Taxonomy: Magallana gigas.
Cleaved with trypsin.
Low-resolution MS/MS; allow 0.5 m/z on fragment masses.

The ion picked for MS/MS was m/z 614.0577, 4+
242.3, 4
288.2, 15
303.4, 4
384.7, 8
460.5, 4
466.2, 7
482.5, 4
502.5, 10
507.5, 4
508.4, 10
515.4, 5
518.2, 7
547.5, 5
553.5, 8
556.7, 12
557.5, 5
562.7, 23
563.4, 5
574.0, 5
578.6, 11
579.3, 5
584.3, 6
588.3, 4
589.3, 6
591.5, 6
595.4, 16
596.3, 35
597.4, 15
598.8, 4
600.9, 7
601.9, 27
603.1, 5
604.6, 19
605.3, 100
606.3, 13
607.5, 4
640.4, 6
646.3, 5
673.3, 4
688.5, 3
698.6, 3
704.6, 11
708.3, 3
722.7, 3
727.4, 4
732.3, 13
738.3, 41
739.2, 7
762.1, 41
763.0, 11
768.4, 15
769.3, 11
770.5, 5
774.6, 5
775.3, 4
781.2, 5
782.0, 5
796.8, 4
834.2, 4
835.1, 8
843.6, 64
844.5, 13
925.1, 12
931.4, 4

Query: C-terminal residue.
Lysine, i.e. K.

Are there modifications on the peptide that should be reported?
Modifications to report: none.

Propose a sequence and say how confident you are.
1. LQTFHNQTKPVIDYYSQQDK: confident, 99%

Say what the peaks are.
y5 605.3
b14++ 843.6
y18+++ 738.3
b13++ 762.1
b14+++ 562.7
y6 768.4
y5 13C 606.3
b15++ 925.1
b12++ or y17+++ 704.6
b13+++ 508.4
y6++ 384.7
y4 518.2
y7 931.4
y5-NH3 588.3

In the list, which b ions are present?
b13, b14 and b15.